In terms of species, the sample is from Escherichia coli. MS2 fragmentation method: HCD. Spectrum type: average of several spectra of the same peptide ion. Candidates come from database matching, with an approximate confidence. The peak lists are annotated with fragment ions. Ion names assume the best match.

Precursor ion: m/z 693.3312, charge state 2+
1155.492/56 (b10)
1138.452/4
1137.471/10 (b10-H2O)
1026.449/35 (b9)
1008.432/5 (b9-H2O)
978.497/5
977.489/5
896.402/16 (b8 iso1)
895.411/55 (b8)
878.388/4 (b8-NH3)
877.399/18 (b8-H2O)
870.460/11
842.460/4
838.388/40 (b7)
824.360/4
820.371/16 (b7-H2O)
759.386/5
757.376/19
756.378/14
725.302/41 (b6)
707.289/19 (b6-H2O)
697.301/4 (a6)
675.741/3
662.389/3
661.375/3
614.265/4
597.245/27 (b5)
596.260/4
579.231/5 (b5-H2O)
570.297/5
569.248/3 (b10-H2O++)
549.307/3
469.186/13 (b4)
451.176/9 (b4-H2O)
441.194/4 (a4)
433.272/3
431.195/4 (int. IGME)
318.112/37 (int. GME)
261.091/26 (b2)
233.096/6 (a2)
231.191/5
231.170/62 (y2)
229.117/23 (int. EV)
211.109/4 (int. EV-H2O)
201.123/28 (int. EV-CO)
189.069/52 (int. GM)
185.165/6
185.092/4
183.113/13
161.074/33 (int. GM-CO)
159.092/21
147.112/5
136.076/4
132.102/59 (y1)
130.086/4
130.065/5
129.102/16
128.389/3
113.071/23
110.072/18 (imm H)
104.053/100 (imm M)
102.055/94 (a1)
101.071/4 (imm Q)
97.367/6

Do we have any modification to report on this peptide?
No modifications to list.

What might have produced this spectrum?
EMAHQQIGMEVL 99%

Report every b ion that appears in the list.
b2, b4, b5, b6, b7, b8, b9 and b10.

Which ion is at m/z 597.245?
m/z 597.245 is due to b5, that is, the first 5 residues (EMAHQ), charge 1+.

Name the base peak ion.
m/z 104.053 is assigned as imm M, that is, the immonium ion of methionine.

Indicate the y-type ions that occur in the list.
y1 and y2.